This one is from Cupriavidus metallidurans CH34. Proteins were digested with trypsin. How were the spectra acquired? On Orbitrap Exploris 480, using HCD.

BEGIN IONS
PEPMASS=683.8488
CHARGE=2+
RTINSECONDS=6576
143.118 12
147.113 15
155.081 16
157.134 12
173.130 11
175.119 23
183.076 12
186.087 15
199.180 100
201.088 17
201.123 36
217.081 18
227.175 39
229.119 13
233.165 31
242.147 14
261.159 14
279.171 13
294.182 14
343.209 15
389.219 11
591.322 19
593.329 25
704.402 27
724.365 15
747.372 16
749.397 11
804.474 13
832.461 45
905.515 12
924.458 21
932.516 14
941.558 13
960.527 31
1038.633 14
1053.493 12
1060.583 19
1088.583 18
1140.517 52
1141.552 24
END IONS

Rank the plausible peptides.
1) LLSEAEMGELFK	0.99

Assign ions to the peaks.
147.113 → y1
199.180 → a2
227.175 → b2
294.182 → y2
593.329 → y5
724.365 → y6
924.458 → y8
1053.493 → y9
1140.517 → y10